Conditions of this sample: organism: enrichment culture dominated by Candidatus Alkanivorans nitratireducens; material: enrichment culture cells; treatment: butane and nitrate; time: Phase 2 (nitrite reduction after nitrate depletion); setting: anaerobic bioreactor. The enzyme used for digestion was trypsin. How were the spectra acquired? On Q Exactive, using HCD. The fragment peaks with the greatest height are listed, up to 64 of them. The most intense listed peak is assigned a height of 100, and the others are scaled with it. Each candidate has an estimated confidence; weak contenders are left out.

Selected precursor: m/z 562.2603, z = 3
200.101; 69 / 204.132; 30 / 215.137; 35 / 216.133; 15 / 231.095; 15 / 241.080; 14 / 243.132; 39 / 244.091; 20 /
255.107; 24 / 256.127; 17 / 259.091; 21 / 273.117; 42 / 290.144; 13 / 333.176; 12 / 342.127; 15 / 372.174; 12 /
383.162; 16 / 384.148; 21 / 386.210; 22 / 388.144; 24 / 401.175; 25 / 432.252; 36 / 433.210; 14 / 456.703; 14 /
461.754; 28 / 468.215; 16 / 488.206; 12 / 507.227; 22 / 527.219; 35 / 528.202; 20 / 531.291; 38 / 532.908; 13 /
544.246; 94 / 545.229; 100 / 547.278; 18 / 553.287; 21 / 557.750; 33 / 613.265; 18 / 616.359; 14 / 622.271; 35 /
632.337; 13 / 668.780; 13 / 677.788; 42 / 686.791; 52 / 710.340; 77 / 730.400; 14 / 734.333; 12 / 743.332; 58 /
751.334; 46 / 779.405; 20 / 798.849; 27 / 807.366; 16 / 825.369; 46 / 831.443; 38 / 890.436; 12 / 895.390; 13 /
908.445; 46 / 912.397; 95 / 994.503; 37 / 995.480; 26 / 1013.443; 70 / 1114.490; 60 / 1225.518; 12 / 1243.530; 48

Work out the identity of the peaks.
432.252	y3
547.278	y4
710.340	y5
825.369	y6
912.397	y7
456.703	y7(2+)
1013.443	y8
507.227	y8(2+)
1114.490	y9
557.750	y9(2+)
1243.530	y10
622.271	y10(2+)
686.791	y11(2+)
743.332	y12(2+)
807.366	y13(2+)
200.101	b2
1225.518	y10-H2O
613.265	y10-H2O(2+)
677.788	y11-H2O(2+)
734.333	y12-H2O(2+)
798.849	y13-NH3(2+)
215.137	IE-CO internal
231.095	ET internal
241.080	EE-H2O internal
243.132	IE internal
259.091	EE internal
372.174	IEE internal
383.162	DRE-H2O internal
401.175	DRE internal

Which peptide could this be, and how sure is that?
AQIEETTSDYDREK - 99%

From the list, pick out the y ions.
y3, y4, y5, y6, y7, y8, y9, y10, y11, y12 and y13.

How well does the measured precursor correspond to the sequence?
Computed m/z 562.2602, giving +0.2 ppm error.

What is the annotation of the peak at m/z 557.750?
What appears at m/z 557.750 is y9(2+), namely the last 9 residues (TTSDYDREK), charge 2+.

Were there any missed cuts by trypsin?
1 left uncut: after R12.